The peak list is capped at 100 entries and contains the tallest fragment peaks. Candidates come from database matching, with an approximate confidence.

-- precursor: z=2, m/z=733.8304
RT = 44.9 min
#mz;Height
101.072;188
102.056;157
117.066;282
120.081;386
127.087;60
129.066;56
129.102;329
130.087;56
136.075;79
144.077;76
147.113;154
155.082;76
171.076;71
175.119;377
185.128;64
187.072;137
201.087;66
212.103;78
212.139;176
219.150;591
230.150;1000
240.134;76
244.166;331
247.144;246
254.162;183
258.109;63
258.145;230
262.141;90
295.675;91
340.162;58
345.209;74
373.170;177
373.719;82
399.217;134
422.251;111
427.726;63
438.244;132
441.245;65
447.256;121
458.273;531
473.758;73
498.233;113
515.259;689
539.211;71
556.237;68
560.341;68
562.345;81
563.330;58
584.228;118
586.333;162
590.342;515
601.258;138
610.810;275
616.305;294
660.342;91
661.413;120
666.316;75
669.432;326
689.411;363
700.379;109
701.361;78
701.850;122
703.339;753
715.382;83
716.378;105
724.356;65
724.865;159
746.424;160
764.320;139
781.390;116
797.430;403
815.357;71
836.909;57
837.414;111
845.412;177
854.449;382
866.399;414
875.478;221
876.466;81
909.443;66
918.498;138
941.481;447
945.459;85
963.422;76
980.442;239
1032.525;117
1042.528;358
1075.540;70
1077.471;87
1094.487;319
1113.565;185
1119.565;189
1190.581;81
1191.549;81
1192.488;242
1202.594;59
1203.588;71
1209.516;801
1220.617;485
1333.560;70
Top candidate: (+57.02)-SLDNNYSTPNER
Estimated probability: 0.60
Competing matches: none
Neutral mass: 1465.646 Da
Fragment assignments:
- 175.119: y1
- 515.259: y4
- 616.305: y5
- 703.339: y6
- 866.399: y7
- 980.442: y8
- 1094.487: y9
- 1209.516: y10
- 258.145: b2
- 373.170: b3
- 601.258: b5
- 764.320: b6
- 498.233: y4-NH3
- 963.422: y8-NH3
- 1192.488: y10-NH3
- 240.134: b2-H2O
- 584.228: b5-NH3
- 117.066: a1
- 230.150: a2
- 102.056: imm(E)
- 136.075: imm(Y)

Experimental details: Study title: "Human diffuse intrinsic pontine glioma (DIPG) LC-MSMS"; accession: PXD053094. Sample organism: Homo sapiens. The sample: material: anti-Flag immunoprecipitate from whole-cell lysate; extract: Flag affinity pull-down, SDS-PAGE gel bands. The sample was digested using trypsin. Instrument = Q Exactive HF; fragmentation = HCD.